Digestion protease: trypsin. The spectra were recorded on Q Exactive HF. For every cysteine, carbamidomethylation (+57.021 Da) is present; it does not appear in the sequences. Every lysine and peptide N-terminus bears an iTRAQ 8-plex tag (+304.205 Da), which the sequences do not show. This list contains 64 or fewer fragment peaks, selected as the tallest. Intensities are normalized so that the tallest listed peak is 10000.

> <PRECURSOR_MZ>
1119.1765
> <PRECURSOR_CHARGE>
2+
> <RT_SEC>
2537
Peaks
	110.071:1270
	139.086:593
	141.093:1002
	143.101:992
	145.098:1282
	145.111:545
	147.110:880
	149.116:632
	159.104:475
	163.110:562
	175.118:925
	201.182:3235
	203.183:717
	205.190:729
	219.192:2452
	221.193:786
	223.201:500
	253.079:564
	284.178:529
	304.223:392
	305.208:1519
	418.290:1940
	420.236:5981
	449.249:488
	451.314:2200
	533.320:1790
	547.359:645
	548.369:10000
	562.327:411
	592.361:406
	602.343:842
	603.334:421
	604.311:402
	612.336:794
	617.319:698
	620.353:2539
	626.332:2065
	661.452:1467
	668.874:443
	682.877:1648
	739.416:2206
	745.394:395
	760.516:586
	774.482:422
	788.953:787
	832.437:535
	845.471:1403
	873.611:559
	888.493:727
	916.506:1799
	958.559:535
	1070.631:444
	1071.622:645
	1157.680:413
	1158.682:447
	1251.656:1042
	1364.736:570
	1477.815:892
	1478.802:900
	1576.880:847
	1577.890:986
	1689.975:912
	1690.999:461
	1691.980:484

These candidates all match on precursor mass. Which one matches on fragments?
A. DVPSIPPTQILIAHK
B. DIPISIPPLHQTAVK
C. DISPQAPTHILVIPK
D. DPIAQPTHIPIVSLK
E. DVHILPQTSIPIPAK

Answer: C

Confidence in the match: 99%
Fragment assignments:
548.369	y2
420.236	b1
620.353	b3
739.416	b11^2
451.314	y1
626.332	b9^2
916.506	b6
533.320	b2
682.877	b10^2
305.208	whole tag
661.452	y3
845.471	b5
110.071	H immonium
1251.656	b9
1577.890	b12+i
1689.975	b13
1477.815	b11
1576.880	b12
602.343	b3-H2O
788.953	b12^2
617.319	b9-H2O^2
760.516	y4
1364.736	b10
873.611	y5
449.249	int. PTHI
562.327	int. PTHIL
592.361	a3